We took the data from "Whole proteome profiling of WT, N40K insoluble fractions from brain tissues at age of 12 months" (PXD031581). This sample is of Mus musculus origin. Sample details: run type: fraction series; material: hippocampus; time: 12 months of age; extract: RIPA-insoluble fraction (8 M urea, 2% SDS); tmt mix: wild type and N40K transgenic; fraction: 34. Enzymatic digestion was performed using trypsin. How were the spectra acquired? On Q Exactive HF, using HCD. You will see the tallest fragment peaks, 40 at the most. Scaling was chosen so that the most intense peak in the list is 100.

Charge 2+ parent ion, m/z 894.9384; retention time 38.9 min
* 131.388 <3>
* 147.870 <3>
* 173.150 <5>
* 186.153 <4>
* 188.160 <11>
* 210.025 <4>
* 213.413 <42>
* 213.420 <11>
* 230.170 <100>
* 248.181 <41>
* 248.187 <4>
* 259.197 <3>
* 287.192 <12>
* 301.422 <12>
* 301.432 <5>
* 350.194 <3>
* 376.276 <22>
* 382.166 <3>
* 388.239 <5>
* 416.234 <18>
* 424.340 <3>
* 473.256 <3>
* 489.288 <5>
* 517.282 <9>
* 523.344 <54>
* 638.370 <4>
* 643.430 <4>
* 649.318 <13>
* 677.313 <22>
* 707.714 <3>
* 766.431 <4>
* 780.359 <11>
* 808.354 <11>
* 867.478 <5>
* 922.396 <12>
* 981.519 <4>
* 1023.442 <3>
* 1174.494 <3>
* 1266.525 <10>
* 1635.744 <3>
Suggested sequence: (tmt)-GETC(cam)MNTQDFK(tmt)
Conf.: firm
Alternative assignments: -
Mods: a TMT 6/10/11-plex tag on the N-terminus, carbamidomethylation on C4 and a TMT 6/10/11-plex tag on K11; Precursor error: +1.9 ppm; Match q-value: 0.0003; Source protein: Membrane-associated guanylate kinase, WW and PDZ domain-containing protein 3 (Magi3, Q9EQJ9); Location: 525-535; Taxon: Mus musculus; Order not shown by the fragments: none
Matched peaks: [(230.170, "cleaved tag"), (523.344, "y_2"), (376.276, "y_1"), (677.313, "b_4"), (416.234, "b_2"), (649.318, "a_4"), (922.396, "b_6"), (287.192, "b_1"), (808.354, "b_5"), (780.359, "a_5"), (1266.525, "b_9"), (517.282, "b_3"), (867.478, "y_5"), (489.288, "a_3"), (388.239, "a_2"), (638.370, "y_3"), (981.519, "y_6"), (766.431, "y_4"), (259.197, "a_1"), (1023.442, "b_7")]